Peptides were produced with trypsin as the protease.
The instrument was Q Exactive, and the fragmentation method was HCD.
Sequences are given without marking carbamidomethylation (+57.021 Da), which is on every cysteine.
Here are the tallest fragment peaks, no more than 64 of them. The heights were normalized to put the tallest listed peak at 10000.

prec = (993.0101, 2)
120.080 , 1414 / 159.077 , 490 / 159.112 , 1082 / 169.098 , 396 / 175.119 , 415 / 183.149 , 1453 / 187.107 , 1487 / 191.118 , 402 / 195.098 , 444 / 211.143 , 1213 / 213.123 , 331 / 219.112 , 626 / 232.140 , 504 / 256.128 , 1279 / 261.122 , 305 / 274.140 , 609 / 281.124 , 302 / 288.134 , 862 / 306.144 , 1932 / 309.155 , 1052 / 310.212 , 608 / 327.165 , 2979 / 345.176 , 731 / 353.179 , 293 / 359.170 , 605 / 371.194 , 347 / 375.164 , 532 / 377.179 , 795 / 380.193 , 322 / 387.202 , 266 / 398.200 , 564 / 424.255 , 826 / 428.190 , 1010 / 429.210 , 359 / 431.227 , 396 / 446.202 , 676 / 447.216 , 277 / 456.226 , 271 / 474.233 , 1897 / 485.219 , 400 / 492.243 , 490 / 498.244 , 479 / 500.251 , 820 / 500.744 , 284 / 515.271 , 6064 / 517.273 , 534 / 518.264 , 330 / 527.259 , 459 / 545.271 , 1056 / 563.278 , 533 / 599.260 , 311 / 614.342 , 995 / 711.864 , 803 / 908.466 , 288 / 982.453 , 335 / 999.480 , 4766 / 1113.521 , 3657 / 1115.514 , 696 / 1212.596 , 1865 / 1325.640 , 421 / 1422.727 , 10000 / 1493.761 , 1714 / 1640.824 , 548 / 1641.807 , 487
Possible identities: {"SVSAFAPIVNPCQVPWGR": "firm"}
Calculated monoisotopic mass: 1983.9989 Da
Precursor mass error: +3.4 ppm
Explained intensity: 81%
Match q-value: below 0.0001
Residues whose order the peaks leave open: S1-V2, P7-I8, P11-Q13, P15-W16
Assignments:
175.119 → y1+
232.140 → y2+
515.271 → y4+
614.342 → y5+
999.480 → y8+
1113.521 → y9+
1212.596 → y10+
1422.727 → y12+
711.864 → y12++
1493.761 → y13+
1640.824 → y14+
187.107 → b2+
274.140 → b3+
345.176 → b4+
492.243 → b5+
563.278 → b6+
498.244 → y4-NH3+
982.453 → y8-NH3+
169.098 → b2-H2O+
256.128 → b3-H2O+
327.165 → b4-H2O+
474.233 → b5-H2O+
545.271 → b6-H2O+
159.112 → a2+
159.077 → internal SA
183.149 → internal PI-CO
191.118 → internal AF-CO
211.143 → internal PI
219.112 → internal AF
288.134 → internal SAF-H2O
306.144 → internal SAF
310.212 → internal PIV
377.179 → internal SAFA
387.202 → internal AFAP
424.255 → internal PIVN
485.219 → internal PCQV
120.080 → immonium F